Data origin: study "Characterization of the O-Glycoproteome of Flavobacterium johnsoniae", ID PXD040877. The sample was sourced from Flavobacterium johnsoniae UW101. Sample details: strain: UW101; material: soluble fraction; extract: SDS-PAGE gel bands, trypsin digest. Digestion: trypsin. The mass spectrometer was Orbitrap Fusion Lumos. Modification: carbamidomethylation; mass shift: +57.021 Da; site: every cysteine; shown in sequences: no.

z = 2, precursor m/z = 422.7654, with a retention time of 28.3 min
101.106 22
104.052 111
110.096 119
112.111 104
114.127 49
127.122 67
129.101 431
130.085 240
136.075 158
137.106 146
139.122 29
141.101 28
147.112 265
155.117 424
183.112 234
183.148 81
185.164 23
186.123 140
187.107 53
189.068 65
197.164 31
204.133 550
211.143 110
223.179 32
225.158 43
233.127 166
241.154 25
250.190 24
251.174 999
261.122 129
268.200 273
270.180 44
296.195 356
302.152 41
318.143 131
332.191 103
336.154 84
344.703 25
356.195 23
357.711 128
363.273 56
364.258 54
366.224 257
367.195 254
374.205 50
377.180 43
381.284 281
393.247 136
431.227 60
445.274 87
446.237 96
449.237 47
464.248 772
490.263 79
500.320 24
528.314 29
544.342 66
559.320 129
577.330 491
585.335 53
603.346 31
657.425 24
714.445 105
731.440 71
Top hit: unidentified
Measured neutral mass: 843.516 Da